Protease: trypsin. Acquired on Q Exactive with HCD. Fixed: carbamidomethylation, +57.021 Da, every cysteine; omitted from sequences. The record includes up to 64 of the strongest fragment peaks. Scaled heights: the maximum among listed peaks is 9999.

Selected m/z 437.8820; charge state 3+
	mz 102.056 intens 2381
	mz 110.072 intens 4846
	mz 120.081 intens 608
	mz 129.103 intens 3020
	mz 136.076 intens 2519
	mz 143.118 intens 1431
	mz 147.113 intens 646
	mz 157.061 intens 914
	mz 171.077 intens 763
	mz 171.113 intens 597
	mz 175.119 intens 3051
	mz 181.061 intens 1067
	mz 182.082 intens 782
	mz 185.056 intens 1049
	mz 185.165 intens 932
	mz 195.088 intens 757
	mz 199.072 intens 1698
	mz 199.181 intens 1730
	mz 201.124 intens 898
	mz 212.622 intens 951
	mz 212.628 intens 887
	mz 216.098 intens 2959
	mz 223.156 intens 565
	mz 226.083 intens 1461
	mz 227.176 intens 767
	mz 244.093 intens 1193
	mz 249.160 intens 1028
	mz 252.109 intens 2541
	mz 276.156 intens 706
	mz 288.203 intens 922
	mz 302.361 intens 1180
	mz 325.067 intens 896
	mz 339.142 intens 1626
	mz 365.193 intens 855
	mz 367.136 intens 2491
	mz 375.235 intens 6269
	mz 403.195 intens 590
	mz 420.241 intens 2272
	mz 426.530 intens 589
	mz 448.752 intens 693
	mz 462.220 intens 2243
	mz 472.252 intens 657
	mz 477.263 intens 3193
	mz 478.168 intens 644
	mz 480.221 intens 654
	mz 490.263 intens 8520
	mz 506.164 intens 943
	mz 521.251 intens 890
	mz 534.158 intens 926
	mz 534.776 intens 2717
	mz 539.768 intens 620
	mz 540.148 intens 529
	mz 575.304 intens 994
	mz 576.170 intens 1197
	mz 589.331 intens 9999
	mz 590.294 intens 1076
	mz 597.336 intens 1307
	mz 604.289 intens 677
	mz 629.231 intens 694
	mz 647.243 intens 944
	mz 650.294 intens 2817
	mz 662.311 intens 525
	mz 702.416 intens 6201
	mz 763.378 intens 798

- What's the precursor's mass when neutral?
  From (m/z − 1.00728) × 3 we get 1310.624 Da.

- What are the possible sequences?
  NEDGGHIVDSLR (prob. 0.99)

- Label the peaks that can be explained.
  Imm-E = 102.056, Imm-H = 110.072, y1+ = 175.119, internal GH = 195.088, internal SL = 201.124, a2+ = 216.098, b2-H2O+ = 226.083, b2+ = 244.093, internal GGH = 252.109, y2+ = 288.203, internal GGHI = 365.193, internal DGGH = 367.136, y3+ = 375.235, y7++ = 420.241, y8++ = 448.752, y4-H2O+ = 472.252, y9++ = 477.263, y4+ = 490.263, y10++ = 534.776, y5+ = 589.331, y11-H2O++ = 590.294, y6+ = 702.416

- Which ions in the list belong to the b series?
  b2.

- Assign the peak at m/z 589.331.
  Ion: y5+. m/z: 589.331. Corresponds to the last 5 residues (VDSLR), charge 1+.